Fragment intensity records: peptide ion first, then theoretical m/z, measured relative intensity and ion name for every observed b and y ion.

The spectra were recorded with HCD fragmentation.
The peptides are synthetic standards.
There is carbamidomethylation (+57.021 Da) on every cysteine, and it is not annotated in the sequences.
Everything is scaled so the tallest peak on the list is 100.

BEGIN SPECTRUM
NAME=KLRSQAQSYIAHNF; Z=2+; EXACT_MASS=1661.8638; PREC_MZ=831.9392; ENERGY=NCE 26
Ion at 166.086, int. 1 (y1)
Ion at 280.129, int. 7 (y2)
Ion at 398.287, int. 4 (b3)
Ion at 417.188, int. 39 (y3)
Ion at 488.225, int. 29 (y4)
Ion at 531.788, int. 2 (b9^2+)
Ion at 588.330, int. 2 (b10^2+)
Ion at 601.309, int. 6 (y5)
Ion at 613.378, int. 2 (b5)
Ion at 623.849, int. 12 (b11^2+)
Ion at 684.415, int. 2 (b6)
Ion at 692.378, int. 81 (b12^2+)
Ion at 711.350, int. 4 (y12^2+)
Ion at 749.400, int. 100 (b13^2+)
Ion at 764.373, int. 2 (y6)
Ion at 767.892, int. 5 (y13^2+)
Ion at 812.474, int. 7 (b7)
Ion at 851.405, int. 5 (y7)
Ion at 899.506, int. 4 (b8)
Ion at 1062.569, int. 7 (b9)
Ion at 1175.653, int. 26 (b10)
Ion at 1246.690, int. 31 (b11)
Ion at 1383.749, int. 1 (b12)
END SPECTRUM

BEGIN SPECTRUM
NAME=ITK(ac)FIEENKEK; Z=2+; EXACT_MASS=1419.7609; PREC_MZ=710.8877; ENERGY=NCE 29
Ion at 147.113, int. 12 (y1)
Ion at 215.139, int. 15 (b2)
Ion at 276.155, int. 9 (y2)
Ion at 385.245, int. 21 (b3)
Ion at 404.250, int. 6 (y3)
Ion at 518.293, int. 13 (y4)
Ion at 518.769, int. 3 (y8^2+)
Ion at 532.313, int. 21 (b4)
Ion at 603.822, int. 94 (y9^2+)
Ion at 637.835, int. 2 (b10^2+)
Ion at 647.336, int. 21 (y5)
Ion at 654.346, int. 100 (y10^2+)
Ion at 774.440, int. 3 (b6)
Ion at 776.378, int. 49 (y6)
Ion at 889.463, int. 61 (y7)
Ion at 1036.531, int. 93 (y8)
Ion at 1206.636, int. 37 (y9)
Ion at 1274.663, int. 4 (b10)
Ion at 1307.684, int. 8 (y10)
END SPECTRUM

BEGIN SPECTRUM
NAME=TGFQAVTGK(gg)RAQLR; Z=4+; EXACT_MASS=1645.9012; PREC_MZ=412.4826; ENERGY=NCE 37
Ion at 159.076, int. 13 (b2)
Ion at 175.119, int. 36 (y1)
Ion at 215.138, int. 4 (y5^3+)
Ion at 288.203, int. 6 (y2)
Ion at 306.145, int. 12 (b3)
Ion at 416.262, int. 6 (y3)
Ion at 434.203, int. 13 (b4)
Ion at 443.272, int. 17 (y6^2+)
Ion at 471.783, int. 29 (y7^2+)
Ion at 487.299, int. 20 (y4)
Ion at 505.241, int. 5 (b5)
Ion at 522.307, int. 100 (y8^2+)
Ion at 571.841, int. 27 (y9^2+)
Ion at 607.360, int. 36 (y10^2+)
Ion at 671.389, int. 15 (y11^2+)
END SPECTRUM

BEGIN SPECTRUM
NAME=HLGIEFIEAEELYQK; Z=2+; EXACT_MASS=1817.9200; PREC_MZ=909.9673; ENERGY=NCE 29
Ion at 147.113, int. 9 (y1)
Ion at 251.150, int. 100 (b2)
Ion at 275.171, int. 17 (y2)
Ion at 308.172, int. 15 (b3)
Ion at 421.256, int. 25 (b4)
Ion at 438.235, int. 23 (y3)
Ion at 470.250, int. 2 (b8^2+)
Ion at 505.769, int. 5 (b9^2+)
Ion at 550.298, int. 20 (b5)
Ion at 551.319, int. 18 (y4)
Ion at 570.290, int. 7 (b10^2+)
Ion at 634.812, int. 9 (b11^2+)
Ion at 635.322, int. 4 (y10^2+)
Ion at 680.361, int. 11 (y5)
Ion at 691.354, int. 5 (b12^2+)
Ion at 697.367, int. 16 (b6)
Ion at 809.404, int. 8 (y6)
Ion at 810.451, int. 20 (b7)
Ion at 841.438, int. 3 (y14^2+)
Ion at 880.441, int. 15 (y7)
Ion at 939.493, int. 15 (b8)
Ion at 1009.484, int. 19 (y8)
Ion at 1010.531, int. 15 (b9)
Ion at 1122.568, int. 13 (y9)
Ion at 1139.573, int. 11 (b10)
Ion at 1268.616, int. 24 (b11)
Ion at 1269.636, int. 30 (y10)
Ion at 1381.700, int. 22 (b12)
Ion at 1398.679, int. 20 (y11)
Ion at 1511.763, int. 5 (y12)
Ion at 1544.763, int. 12 (b13)
Ion at 1568.784, int. 48 (y13)
Ion at 1672.822, int. 3 (b14)
Ion at 1681.868, int. 5 (y14)
END SPECTRUM

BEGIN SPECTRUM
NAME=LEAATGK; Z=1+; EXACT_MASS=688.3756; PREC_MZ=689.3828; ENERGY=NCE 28
Ion at 147.113, int. 100 (y1)
Ion at 204.134, int. 35 (y2)
Ion at 243.134, int. 26 (b2)
Ion at 305.182, int. 82 (y3)
Ion at 314.171, int. 28 (b3)
Ion at 376.219, int. 43 (y4)
Ion at 385.208, int. 28 (b4)
Ion at 447.256, int. 83 (y5)
Ion at 486.256, int. 37 (b5)
Ion at 543.277, int. 25 (b6)
END SPECTRUM

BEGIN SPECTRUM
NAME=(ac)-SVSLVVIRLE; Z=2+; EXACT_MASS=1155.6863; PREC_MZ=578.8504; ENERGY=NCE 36
Ion at 148.060, int. 5 (y1)
Ion at 229.118, int. 8 (b2)
Ion at 261.145, int. 7 (y2)
Ion at 316.150, int. 21 (b3)
Ion at 417.246, int. 20 (y3)
Ion at 429.234, int. 17 (b4)
Ion at 528.303, int. 12 (b5)
Ion at 530.330, int. 34 (y4)
Ion at 627.371, int. 2 (b6)
Ion at 629.398, int. 77 (y5)
Ion at 728.466, int. 100 (y6)
Ion at 841.551, int. 24 (y7)
Ion at 896.556, int. 6 (b8)
Ion at 928.583, int. 28 (y8)
END SPECTRUM

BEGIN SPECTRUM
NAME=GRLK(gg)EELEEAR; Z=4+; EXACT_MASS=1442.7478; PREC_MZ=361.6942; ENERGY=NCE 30
Ion at 175.119, int. 64 (y1)
Ion at 214.130, int. 15 (b2)
Ion at 246.156, int. 88 (y2)
Ion at 285.180, int. 5 (b4^2+)
Ion at 327.214, int. 11 (b3)
Ion at 349.701, int. 6 (b5^2+)
Ion at 357.193, int. 34 (b8^3+)
Ion at 375.199, int. 100 (y3)
Ion at 414.222, int. 10 (b6^2+)
Ion at 470.764, int. 3 (b7^2+)
Ion at 504.241, int. 66 (y4)
Ion at 569.352, int. 11 (b4)
Ion at 617.325, int. 7 (y5)
Ion at 698.394, int. 10 (b5)
Ion at 827.437, int. 22 (b6)
END SPECTRUM

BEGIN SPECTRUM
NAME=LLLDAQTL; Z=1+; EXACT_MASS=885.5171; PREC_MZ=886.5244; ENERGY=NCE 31
Ion at 132.102, int. 13 (y1)
Ion at 227.175, int. 100 (b2)
Ion at 233.150, int. 14 (y2)
Ion at 340.259, int. 13 (b3)
Ion at 361.208, int. 19 (y3)
Ion at 455.286, int. 39 (b4)
Ion at 526.324, int. 27 (b5)
Ion at 654.382, int. 19 (b6)
Ion at 660.356, int. 6 (y6)
Ion at 755.430, int. 17 (b7)
END SPECTRUM

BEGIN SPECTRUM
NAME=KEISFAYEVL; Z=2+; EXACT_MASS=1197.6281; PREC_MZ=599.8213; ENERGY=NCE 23
Ion at 132.102, int. 19 (y1)
Ion at 231.170, int. 24 (y2)
Ion at 360.213, int. 3 (y3)
Ion at 371.229, int. 6 (b3)
Ion at 420.219, int. 4 (b7^2+)
Ion at 458.261, int. 2 (b4)
Ion at 484.740, int. 28 (b8^2+)
Ion at 523.276, int. 2 (y4)
Ion at 534.274, int. 11 (b9^2+)
Ion at 605.329, int. 5 (b5)
Ion at 676.366, int. 17 (b6)
Ion at 839.430, int. 18 (b7)
Ion at 968.472, int. 100 (b8)
Ion at 1067.541, int. 36 (b9)
END SPECTRUM